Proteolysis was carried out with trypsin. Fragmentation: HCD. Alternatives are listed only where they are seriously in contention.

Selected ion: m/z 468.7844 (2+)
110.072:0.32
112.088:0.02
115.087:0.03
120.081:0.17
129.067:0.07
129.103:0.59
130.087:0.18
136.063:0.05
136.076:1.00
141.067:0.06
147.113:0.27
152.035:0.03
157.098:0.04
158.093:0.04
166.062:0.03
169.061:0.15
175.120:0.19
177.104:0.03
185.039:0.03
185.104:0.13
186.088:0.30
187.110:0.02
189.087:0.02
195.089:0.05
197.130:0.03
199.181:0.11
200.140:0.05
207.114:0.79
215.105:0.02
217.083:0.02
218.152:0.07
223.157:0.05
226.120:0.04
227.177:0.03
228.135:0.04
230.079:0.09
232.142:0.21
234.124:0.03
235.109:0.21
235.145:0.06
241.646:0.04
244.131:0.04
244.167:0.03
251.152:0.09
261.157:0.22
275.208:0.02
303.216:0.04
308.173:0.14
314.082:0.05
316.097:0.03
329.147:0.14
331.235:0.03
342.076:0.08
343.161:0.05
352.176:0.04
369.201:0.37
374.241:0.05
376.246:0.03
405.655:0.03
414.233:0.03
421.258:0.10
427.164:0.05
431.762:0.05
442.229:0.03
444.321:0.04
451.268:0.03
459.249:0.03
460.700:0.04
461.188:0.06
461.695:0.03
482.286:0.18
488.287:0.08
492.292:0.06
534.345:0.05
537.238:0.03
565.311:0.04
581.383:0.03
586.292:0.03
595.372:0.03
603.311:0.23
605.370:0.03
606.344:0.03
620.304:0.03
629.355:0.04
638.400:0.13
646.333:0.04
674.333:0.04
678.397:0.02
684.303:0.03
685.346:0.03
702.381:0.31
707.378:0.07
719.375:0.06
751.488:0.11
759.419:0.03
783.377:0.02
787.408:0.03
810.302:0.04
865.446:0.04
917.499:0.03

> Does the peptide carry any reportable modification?
Modifications to report: none.

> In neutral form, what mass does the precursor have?
Applying (m/z − 1.00728) × 2 yields 935.554 Da.

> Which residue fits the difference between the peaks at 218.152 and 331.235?
A gap of 113.083 fits leucine or isoleucine (L/I), residue mass 113.084.

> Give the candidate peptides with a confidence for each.
  GQLGHLLAK 0.99

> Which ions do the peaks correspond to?
147.113: y1+
218.152: y2+
331.235: y3+
444.321: y4+
581.383: y5+
638.400: y6+
751.488: y7+
376.246: y7++
186.088: b2+
606.344: b6+
129.103: y1-H2O+
130.087: y1-NH3+
200.140: y2-H2O+
431.762: y8-NH3++
169.061: b2-NH3+
158.093: a2+
308.173: int(LGH)
421.258: int(LGHL)
110.072: immonium H
Probably co-isolated: AYVDNLNK, 2+, precursor 468.74. Ions: b2+ 235.109, y2+ 261.157, y3+ 374.241, y4+ 488.287, y5+ 603.311, y6+ 702.381, y7+ 865.446